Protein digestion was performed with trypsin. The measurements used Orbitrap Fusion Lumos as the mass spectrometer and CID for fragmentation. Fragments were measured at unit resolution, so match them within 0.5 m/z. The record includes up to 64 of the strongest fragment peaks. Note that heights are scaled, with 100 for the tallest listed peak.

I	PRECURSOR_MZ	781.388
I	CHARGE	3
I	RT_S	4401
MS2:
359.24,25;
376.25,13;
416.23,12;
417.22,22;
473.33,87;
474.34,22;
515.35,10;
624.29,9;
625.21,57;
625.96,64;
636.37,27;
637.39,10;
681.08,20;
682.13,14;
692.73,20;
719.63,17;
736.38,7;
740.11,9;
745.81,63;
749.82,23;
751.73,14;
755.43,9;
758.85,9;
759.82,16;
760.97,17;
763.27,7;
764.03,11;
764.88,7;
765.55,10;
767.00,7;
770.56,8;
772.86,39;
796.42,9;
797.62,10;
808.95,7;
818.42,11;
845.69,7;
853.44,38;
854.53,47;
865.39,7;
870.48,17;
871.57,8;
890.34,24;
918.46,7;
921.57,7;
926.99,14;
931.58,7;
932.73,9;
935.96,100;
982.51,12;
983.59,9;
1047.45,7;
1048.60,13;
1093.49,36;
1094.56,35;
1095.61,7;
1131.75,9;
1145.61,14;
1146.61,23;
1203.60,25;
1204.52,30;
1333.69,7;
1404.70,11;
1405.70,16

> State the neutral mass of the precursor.
(m/z − 1.00728) × 3 = 2341.142 Da.

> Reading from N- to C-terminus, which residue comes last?
Lysine (K).

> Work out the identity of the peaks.
y1 376.25 | y2 473.33 | y3 636.37 | y4 796.42 | y5 853.44 | y6 982.51 | y9 2+ 625.21 | y13 2+ 845.69 | b8 865.39 | b10 1093.49 | b12 2+ 624.29 | b13 2+ 681.08 | b14 2+ 745.81 | y1-NH3 359.24 | b14-H2O 2+ 736.38 | y2 M+1 474.34 | y3 M+1 637.39 | y6 M+1 983.59

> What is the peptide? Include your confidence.
NPSGHC[Carbamidomethyl]LVDLPGLEGC[Carbamidomethyl]YPK[TMT6plex]
ID confidence: 99%

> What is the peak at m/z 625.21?
The peak at m/z 625.21 comes from y9 2+, that is, the last 9 residues (PGLEGCYPK), charge 2+.

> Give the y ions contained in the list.
y1, y2, y3, y4, y5, y6, y9 and y13.

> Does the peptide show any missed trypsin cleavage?
There are none.

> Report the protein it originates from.
Mucin-5B (MUC5B, Q9HC84), residues 1181 to 1199.